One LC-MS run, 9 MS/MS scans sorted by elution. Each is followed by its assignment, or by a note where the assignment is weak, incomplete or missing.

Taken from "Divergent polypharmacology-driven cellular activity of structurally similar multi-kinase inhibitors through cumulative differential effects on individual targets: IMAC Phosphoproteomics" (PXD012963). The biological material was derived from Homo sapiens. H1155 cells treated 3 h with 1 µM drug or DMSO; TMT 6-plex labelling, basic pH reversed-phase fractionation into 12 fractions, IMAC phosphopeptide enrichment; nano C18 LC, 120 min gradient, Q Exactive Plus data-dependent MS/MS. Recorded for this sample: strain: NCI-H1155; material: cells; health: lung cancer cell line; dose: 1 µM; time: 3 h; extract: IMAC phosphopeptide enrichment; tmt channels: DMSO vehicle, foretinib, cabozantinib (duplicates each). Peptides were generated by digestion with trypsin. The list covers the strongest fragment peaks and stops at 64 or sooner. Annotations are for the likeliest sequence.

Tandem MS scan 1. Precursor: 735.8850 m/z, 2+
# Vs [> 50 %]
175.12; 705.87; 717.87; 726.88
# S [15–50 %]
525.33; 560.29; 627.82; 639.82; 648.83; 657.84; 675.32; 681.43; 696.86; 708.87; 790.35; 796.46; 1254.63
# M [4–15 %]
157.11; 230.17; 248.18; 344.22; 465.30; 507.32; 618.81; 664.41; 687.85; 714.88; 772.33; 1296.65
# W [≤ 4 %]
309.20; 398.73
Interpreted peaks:
mz,ion
726.88,p-H2O++
175.12,y1+
648.83,b9++
675.32,b4+
790.35,b5+
560.29,b3+
681.43,y5+
525.33,y4+
639.82,b9-H2O++
796.46,y6+
1296.65,b9+
772.33,b5-H2O+
230.17,intact tag
507.32,y4-H2O+
664.41,y5-NH3+
157.11,y1-H2O+
344.22,b1+
398.73,y6++
Best candidate: [TMT6plex]-NTDDDRPPRR (0.99)
Order not fixed by the main ion series: T2-D3, P7-R9

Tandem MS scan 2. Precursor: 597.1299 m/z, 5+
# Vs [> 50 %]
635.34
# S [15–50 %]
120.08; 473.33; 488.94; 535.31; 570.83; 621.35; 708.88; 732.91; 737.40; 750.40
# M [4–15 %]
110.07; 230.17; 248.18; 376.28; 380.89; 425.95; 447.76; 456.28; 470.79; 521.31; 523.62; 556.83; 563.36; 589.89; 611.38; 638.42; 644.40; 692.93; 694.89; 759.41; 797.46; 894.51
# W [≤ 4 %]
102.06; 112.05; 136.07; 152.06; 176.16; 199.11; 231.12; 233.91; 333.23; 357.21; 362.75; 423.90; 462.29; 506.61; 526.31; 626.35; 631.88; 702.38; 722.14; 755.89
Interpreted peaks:
mz,ion
635.34,b7++
708.88,b8++
570.83,b6++
750.40,b9-H2O++
535.31,b5++
473.33,y2+
732.91,y8++
120.08,imm. F
488.94,y8+++
230.17,intact tag
759.41,b9++
110.07,imm. H
470.79,b4++
376.28,y1+
380.89,b6+++
702.38,y4-H3PO4+
423.90,b7+++
506.61,b9+++
357.21,b5+++
102.06,imm. E
362.75,b2++
526.31,b5-H2O++
199.11,internal TP
Best candidate: [TMT6plex]-K[TMT6plex]HSEEAEFTPPLK[TMT6plex]C[Carbamidomethyl]S[Phospho]PK[TMT6plex] (0.65) or [TMT6plex]-K[TMT6plex]HSEEAEFT[Phospho]PPLK[TMT6plex]C[Carbamidomethyl]SPK[TMT6plex] (0.30)
Same sequence; the site is what is uncertain.

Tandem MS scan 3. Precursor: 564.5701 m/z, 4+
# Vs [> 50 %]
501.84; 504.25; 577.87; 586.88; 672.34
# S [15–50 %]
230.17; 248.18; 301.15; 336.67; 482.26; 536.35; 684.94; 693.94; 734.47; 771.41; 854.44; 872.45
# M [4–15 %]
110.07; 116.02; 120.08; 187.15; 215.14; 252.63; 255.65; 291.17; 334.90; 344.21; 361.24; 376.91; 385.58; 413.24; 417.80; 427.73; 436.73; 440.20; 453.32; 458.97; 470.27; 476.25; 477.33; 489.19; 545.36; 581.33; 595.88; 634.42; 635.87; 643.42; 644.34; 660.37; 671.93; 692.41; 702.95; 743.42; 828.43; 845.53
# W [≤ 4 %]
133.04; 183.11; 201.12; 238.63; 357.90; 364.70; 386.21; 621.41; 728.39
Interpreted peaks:
mz,ion
501.84,y5++
504.25,b2+
672.34,b4+
586.88,y7-H3PO4++
536.35,y6-H3PO4++
771.41,b5+
693.94,y9-H3PO4++
230.17,intact tag
854.44,b6-H2O+
872.45,b6+
453.32,y4++
417.80,y3++
187.15,internal TL-CO
477.33,y2+
644.34,a4+
635.87,y7++
643.42,y8-H3PO4++
476.25,a2+
344.21,b1+
692.41,y8++
215.14,internal TL
334.90,y5+++
133.04,imm. C(cam)
183.11,internal VT-H2O
201.12,internal VT
Best candidate: [TMT6plex]-NC[Carbamidomethyl]PAVTLTS[Phospho]PAK[TMT6plex]TK[TMT6plex] (0.90) or [TMT6plex]-NC[Carbamidomethyl]PAVTLT[Phospho]SPAK[TMT6plex]TK[TMT6plex] (0.10)
Same sequence; the site is what is uncertain.
Order not fixed by the main ion series: P3-A4, T8-S9, T13-K14

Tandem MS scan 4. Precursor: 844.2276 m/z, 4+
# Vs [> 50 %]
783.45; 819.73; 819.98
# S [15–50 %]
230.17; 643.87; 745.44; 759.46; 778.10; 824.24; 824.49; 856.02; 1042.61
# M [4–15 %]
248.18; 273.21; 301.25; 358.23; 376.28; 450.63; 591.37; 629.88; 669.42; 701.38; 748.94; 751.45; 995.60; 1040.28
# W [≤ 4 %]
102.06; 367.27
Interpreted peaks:
mz,ion
819.73,p-H3PO4++++
819.98,p-H3PO4++++ 13C
783.45,b10-H3PO4++
856.02,y12++
643.87,b7++
1042.61,y8+
230.17,intact tag
778.10,b14+++
759.46,y5+
995.60,y15-H3PO4++
701.38,b4+
376.28,y1+
669.42,internal PVK[TMT6plex]D
748.94,b9++
591.37,y3+
358.23,b1+
Best candidate: [TMT6plex]-QSQQPMK[TMT6plex]PIS[Phospho]PVK[TMT6plex]DPVSPASQK[TMT6plex] (0.90)
Order not fixed by the main ion series: S2-Q4, P5-K7, P8-I9, P11-D14, P15-S17, P18-A19, S20-Q21

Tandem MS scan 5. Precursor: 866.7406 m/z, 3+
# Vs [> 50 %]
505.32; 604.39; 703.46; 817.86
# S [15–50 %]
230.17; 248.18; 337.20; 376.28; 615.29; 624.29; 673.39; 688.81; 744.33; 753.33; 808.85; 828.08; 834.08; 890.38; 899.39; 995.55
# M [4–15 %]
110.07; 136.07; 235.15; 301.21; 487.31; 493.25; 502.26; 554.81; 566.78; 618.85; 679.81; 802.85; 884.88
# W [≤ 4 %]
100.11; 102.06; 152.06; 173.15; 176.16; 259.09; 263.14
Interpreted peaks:
mz,ion
604.39,y3+
505.32,y2+
817.86,b13-H3PO4++
703.46,y4+
376.28,y1+
899.39,b14-H3PO4++
230.17,intact tag
624.29,b10-H3PO4++
753.33,b12-H3PO4++
337.20,b4++
834.08,p-H3PO4+++
673.39,b4+
688.81,b11-H3PO4++
136.07,imm. Y
566.78,b9-H3PO4++
502.26,b8-H3PO4++
487.31,y2-H2O+
235.15,internal YV-CO
259.09,internal EE
102.06,imm. E
263.14,internal YV
Best candidate: [TMT6plex]-RTADSSSS[Phospho]EDEEEYVVEK[TMT6plex] (0.35) or [TMT6plex]-RTADSS[Phospho]SSEDEEEYVVEK[TMT6plex] (0.25) or [TMT6plex]-RTADSSS[Phospho]SEDEEEYVVEK[TMT6plex] (0.25) or [TMT6plex]-RTADS[Phospho]SSSEDEEEYVVEK[TMT6plex] (0.15)
Same sequence; the site is what is uncertain.

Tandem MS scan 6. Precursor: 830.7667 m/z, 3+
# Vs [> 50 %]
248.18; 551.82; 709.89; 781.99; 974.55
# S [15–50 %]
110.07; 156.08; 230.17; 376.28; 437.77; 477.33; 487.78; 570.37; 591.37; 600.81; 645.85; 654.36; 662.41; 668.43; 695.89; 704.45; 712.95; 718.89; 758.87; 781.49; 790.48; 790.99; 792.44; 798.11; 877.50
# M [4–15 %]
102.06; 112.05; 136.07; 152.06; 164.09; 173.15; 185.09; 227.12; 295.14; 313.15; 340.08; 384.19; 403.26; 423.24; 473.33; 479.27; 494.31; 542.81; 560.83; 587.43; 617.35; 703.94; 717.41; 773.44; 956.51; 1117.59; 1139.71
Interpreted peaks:
mz,ion
709.89,b9-H3PO4++
974.55,y7+
551.82,b6-H3PO4++
230.17,intact tag
662.41,y4+
376.28,y1+
487.78,y7++
758.87,b9++
591.37,y3+
645.85,b8-H3PO4++
437.77,b4-H3PO4++
600.81,b6++
798.11,p-H3PO4+++
877.50,y6+
477.33,y2+
617.35,b7-H3PO4++
773.44,y5-NH3+
494.31,b5-H3PO4++
479.27,y7-NH3++
542.81,y8-H2O++
587.43,b1+
313.15,internal QPS
403.26,b3++
295.14,internal QPS-H2O
185.09,internal PS
384.19,internal PSQA
Best candidate: [TMT6plex]-K[TMT6plex]SMS[Phospho]LDMGQPSQANTK[TMT6plex] (0.95)
Order not fixed by the main ion series: S2-M3, S4-D6, M7-Q9, S11-Q12

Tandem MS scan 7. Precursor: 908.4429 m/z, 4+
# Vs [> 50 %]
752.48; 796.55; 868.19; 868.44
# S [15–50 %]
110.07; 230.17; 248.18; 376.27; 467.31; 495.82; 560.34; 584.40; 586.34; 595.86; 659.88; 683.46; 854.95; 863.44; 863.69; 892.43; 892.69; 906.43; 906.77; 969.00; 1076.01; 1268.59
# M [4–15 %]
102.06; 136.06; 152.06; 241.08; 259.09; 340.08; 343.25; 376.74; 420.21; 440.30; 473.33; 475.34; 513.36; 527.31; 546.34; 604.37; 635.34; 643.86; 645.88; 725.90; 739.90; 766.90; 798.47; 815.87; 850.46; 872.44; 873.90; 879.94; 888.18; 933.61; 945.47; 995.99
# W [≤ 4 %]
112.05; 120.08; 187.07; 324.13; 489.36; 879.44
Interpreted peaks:
mz,ion
796.55,b6+
752.48,y5-CH4SO+
560.34,b9++
683.46,b5+
110.07,imm. H
595.86,b10++
659.88,b11++
230.17,intact tag
584.40,b4+
495.82,b8++
467.31,b7++
854.95,b14++
969.00,b16++
376.27,y1+
739.90,b12++
604.37,y3-H2O+
933.61,b7+
102.06,imm. E
343.25,b1+
513.36,b3+
475.34,y2+
324.13,internal HGE
Best candidate: [TMT6plex]-LGLAVIHGEAQC[Carbamidomethyl]TELDMDDGRHS[Phospho]PPM[Oxidation]VK[TMT6plex] (0.90) or [TMT6plex]-LGLAVIHGEAQC[Carbamidomethyl]TELDM[Oxidation]DDGRHS[Phospho]PPMVK[TMT6plex] (0.05)
Same sequence; the site is what is uncertain.
Order not fixed by the main ion series: G2-L3, T13-E14, L15-D16, M17-M26

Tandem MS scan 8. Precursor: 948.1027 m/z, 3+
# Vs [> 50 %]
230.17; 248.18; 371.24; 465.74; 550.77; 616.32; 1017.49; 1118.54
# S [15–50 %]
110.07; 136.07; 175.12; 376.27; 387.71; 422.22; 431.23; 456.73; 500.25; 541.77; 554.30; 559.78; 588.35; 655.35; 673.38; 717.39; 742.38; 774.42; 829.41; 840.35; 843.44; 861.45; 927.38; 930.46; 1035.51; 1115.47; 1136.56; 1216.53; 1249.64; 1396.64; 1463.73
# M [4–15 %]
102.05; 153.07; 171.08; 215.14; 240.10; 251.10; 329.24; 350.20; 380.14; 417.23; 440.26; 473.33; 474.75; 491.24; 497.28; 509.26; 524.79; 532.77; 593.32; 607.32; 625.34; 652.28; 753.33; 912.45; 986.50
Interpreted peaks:
mz,ion
1118.54,b10-H2O+
1017.49,b9-H2O+
371.24,y3+
465.74,y10-H3PO4++
230.17,intact tag
559.78,y12-H3PO4++
930.46,b8-H2O+
1136.56,b10+
136.07,imm. Y
717.39,b5+
861.45,b7+
175.12,y1+
742.38,y8-H3PO4+
829.41,y9-H3PO4+
1249.64,b11+
554.30,y6-H3PO4+
1396.64,y14-H3PO4+
774.42,b6+
1035.51,b9+
1115.47,y11+
843.44,b7-H2O+
1463.73,b13+
655.35,y7-H3PO4+
840.35,y8+
588.35,b4+
927.38,y9+
1216.53,y12+
652.28,y6+
497.28,y5-H3PO4+
102.05,imm. E
753.33,y7+
329.24,b1+
215.14,internal TL
380.14,internal DYT
440.26,y4-H3PO4+
509.26,y11-H3PO4++
Best candidate: [TMT6plex]-VTGTEGSSSTLVDYTSTSSTGGS[Phospho]PVR (0.99)
Order not fixed by the main ion series: T2-T4, V12-D13, S16-T17, G21-S23, P24-V25

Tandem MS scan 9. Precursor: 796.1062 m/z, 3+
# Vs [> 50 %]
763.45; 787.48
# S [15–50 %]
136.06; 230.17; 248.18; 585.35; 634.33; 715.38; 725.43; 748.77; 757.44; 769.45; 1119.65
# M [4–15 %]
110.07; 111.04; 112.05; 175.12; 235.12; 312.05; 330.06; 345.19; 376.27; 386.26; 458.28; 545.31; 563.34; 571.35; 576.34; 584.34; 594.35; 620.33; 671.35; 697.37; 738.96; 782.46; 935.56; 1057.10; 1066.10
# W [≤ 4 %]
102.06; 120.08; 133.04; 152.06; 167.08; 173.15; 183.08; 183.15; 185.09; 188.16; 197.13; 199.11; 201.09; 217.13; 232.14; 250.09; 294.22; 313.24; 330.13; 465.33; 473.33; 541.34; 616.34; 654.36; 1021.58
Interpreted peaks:
mz,ion
787.48,y13++
763.45,p-H3PO4+++
1119.65,y11+
715.38,b5-H3PO4+
230.17,intact tag
634.33,b7++
585.35,b7-H3PO4++
725.43,y7+
935.56,y9+
345.19,b1+
175.12,y1+
782.46,b11-H3PO4++
458.28,b2+
545.31,b3+
738.96,y12++
541.34,y5+
167.08,internal PS-H2O
232.14,y2+
185.09,internal PS
197.13,internal PV
Best candidate: [TMT6plex]-DLSTS[Phospho]PK[TMT6plex]PSPIPSPVLGR (0.90) or [TMT6plex]-DLST[Phospho]SPK[TMT6plex]PSPIPSPVLGR (0.05)
Same sequence; the site is what is uncertain.
Order not fixed by the main ion series: T4-S5, P8-S9, P10-I11, P12-S13, P14-L16